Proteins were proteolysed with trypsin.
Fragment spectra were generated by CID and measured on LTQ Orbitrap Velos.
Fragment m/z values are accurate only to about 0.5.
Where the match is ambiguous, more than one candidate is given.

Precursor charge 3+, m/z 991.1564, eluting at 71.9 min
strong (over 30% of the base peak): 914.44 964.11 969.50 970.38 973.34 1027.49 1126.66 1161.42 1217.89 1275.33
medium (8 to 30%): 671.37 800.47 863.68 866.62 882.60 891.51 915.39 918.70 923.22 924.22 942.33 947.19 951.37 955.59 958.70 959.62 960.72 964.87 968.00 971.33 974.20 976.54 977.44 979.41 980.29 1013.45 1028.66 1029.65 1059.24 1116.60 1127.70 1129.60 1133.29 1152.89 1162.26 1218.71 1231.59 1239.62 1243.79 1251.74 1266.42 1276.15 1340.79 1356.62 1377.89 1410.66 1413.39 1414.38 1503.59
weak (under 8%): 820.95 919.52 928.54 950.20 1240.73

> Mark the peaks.
671.37 [y(6)], 800.47 [y(7)], 914.44 [y(8)], 915.39 [y(8) iso1], 918.70 [y(24)^3+], 928.54 [y(16)^2+], 951.37 [b(9)-18], 964.11 [b(17)-18^2+], 969.50 [b(9)], 970.38 [b(9) iso1], 973.34 [b(17)^2+], 1027.49 [y(9)], 1028.66 [y(9) iso1], 1059.24 [y(18)^2+], 1116.60 [b(10)], 1126.66 [y(10)], 1127.70 [y(10) iso1], 1161.42 [y(20)^2+], 1217.89 [y(21)^2+], 1239.62 [y(11)], 1240.73 [y(11) iso1], 1251.74 [b(22)^2+], 1275.33 [y(22)^2+], 1340.79 [y(12)], 1356.62 [b(24)^2+ or b(12)-18], 1503.59 [b(13)]

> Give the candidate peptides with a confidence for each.
FAGM[+15.9949]DLGM[+15.9949]NFEEEKTLVINENSPIIK
P(correct): 99%
Also possible: none

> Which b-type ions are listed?
b9, b10, b13, b17 and b22.